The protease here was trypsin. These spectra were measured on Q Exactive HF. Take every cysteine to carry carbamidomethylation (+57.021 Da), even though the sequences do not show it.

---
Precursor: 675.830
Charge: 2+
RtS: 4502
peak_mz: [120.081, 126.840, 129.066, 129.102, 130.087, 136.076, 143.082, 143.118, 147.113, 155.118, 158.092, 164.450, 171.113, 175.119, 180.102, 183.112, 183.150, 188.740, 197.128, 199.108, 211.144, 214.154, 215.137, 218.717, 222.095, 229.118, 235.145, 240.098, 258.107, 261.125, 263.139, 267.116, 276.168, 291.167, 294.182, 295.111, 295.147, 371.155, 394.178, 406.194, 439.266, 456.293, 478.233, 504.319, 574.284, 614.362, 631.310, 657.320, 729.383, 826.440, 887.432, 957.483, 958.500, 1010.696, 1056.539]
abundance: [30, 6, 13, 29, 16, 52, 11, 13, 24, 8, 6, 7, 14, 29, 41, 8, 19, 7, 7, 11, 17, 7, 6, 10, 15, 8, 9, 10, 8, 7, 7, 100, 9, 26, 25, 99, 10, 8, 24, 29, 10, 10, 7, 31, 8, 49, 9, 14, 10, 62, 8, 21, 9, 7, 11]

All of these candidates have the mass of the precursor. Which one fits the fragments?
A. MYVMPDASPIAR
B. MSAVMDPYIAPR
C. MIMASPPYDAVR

Best fit: A

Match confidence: very high, 99%
Fragment annotation: 136.08 is immonium Y, 158.09 is y1-17, 175.12 is y1, 183.15 is int. PI-28, 211.14 is int. PI, 235.15 is int. YV-28, 263.14 is int. YV, 267.12 is a2, 295.11 is b2, 371.16 is int. PDAS, 394.18 is b3, 439.27 is y4-17, 456.29 is y4, 614.36 is y6, 729.38 is y7, 826.44 is y8, 957.48 is y9, 1056.54 is y10